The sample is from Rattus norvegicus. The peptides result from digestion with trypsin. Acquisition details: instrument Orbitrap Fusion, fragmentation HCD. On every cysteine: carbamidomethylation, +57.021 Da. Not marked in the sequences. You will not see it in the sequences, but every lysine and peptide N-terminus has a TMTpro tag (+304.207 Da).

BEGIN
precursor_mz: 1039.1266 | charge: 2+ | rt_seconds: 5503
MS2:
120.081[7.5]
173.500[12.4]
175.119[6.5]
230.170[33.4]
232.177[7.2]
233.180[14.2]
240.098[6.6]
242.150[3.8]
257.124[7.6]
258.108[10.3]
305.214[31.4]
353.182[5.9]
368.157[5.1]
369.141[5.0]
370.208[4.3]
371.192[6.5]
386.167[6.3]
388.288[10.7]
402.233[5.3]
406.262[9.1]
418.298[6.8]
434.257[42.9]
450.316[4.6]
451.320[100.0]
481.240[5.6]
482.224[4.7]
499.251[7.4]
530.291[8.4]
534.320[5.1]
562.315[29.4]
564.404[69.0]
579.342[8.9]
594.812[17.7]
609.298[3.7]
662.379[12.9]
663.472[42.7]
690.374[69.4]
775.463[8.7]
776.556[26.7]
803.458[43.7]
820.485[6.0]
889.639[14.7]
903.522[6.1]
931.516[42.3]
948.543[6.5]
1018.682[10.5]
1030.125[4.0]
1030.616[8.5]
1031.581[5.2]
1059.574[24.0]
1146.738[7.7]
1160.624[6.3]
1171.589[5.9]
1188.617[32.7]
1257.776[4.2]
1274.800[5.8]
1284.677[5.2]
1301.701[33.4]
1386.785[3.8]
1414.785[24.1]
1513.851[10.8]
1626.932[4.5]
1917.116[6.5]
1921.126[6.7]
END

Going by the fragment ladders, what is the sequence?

Neutral mass 2076.239 Da (precursor m/z 1039.1266, 2+).

y ladder, starting at 19.018 for water plus a proton, read from the C-terminus:
y1 451.320: +432.302 = K(+304.21)
y2 564.404: +113.084 = L/I
y3 663.472: +99.068 = V
y4 776.556: +113.084 = L/I
y5 889.639: +113.083 = L/I
y6 1018.682: +129.043 = E
y7 1146.738: +128.056 = Q
y8 1274.800: +128.062 = Q
Spacing between the final y ion and MH+: 802.45 = an unresolved gap

Stepping through the b ions from the N-terminus, beginning from a proton (1.007):
b1 434.257: +433.250 = E with the terminal +304.21
b2 562.315: +128.058 = Q
b3 690.374: +128.059 = Q
b4 803.458: +113.084 = L/I
b5 931.516: +128.058 = Q
b6 1059.574: +128.058 = Q
b7 1188.617: +129.043 = E
b8 1301.701: +113.084 = L/I
b9 1414.785: +113.084 = L/I
b10 1513.851: +99.066 = V
b11 1626.932: +113.081 = L/I
MH+ minus water minus the last b ion: 432.30 = K(+304.21)

Result: EQQLQQELLVLK, 2076.244 Da (calculated). These steps cannot tell L from I.

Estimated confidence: 0.99
Peak labels:
* 240.098 = int. QE-H2O
* 242.150 = int. QL
* 257.124 = int. QQ
* 258.108 = int. QE
* 305.214 = intact tag
* 353.182 = int. QEL-H2O
* 368.157 = int. QQE-H2O
* 370.208 = int. QQL
* 371.192 = int. QEL
* 386.167 = int. QQE
* 406.262 = a1+
* 434.257 = b1+
* 451.320 = y1+
* 499.251 = int. LQQE
* 534.320 = a2+
* 562.315 = b2+
* 564.404 = y2+
* 662.379 = a3+
* 663.472 = y3+
* 690.374 = b3+
* 775.463 = a4+
* 776.556 = y4+
* 803.458 = b4+
* 889.639 = y5+
* 903.522 = a5+
* 931.516 = b5+
* 1018.682 = y6+
* 1030.125 = precursor-H2O++
* 1030.616 = precursor-NH3++
* 1031.581 = a6+
* 1059.574 = b6+
* 1146.738 = y7+
* 1160.624 = a7+
* 1171.589 = b7-NH3+
* 1188.617 = b7+
* 1257.776 = y8-NH3+
* 1274.800 = y8+
* 1284.677 = b8-NH3+
* 1301.701 = b8+
* 1386.785 = a9+
* 1414.785 = b9+
* 1513.851 = b10+
* 1626.932 = b11+